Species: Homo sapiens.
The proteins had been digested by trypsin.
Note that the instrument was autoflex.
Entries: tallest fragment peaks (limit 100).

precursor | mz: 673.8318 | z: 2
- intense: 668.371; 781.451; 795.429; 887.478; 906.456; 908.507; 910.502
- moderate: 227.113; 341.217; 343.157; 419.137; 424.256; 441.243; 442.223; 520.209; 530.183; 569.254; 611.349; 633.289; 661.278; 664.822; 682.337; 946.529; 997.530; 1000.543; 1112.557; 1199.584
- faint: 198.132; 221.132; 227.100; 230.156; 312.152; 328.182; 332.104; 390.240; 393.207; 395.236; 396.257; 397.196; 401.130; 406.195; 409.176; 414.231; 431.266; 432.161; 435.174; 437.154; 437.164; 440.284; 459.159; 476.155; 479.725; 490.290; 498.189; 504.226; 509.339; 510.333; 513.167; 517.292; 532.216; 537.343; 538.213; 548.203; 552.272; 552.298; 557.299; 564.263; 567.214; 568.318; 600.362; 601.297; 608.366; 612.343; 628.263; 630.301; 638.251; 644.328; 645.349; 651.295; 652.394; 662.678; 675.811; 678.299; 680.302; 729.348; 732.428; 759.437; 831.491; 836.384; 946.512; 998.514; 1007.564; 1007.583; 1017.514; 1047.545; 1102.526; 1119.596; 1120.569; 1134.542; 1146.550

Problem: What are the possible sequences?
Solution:
#1 FSDSEIGGITIAH: 99%

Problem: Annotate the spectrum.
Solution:
668.37 → y7+
781.45 → y8+
910.50 → y9+
341.22 → IGGI internal
611.35 → y6+
1112.56 → y11+
997.53 → y10+
441.24 → y4+
664.82 → p-H2O++
1199.58 → y12+
227.11 → y2+
419.14 → SDSE internal
661.28 → b6-H2O+
1102.53 → b11-H2O+
437.16 → b4+
548.20 → b5-H2O+

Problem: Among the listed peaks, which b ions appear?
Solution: b4.